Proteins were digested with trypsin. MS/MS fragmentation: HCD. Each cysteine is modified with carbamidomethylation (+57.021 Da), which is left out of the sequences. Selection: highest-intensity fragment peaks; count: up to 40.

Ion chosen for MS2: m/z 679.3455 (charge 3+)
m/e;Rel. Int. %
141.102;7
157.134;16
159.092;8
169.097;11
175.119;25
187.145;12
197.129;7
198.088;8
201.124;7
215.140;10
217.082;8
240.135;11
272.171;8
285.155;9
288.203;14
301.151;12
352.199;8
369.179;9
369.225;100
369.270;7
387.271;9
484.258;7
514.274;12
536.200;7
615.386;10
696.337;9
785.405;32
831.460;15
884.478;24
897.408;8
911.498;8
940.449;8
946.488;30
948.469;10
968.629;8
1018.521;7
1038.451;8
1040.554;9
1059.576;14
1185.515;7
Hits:
- YEQDITFVGVVGMLDPPR | high
Modified residues: none
Elemental formula: C92H142N22O28S
Precursor mass error: +3.0 ppm
Explained intensity: 49%
Precursor neutral mass: 2035.015 Da
Residues whose order the peaks leave open: Y1-D4, I5-F7, G9-V10, G12-L14
Fragment ions: 369.225 y3, 785.405 y7, 175.119 y1, 884.478 y8, 187.145 int(IT-CO), 215.140 int(IT), 1040.554 y10, 897.408 b7, 352.199 y3-NH3, 272.171 y2, 1018.521 precursor++, 197.129 int(IT-H2O), 536.200 b4, 484.258 y4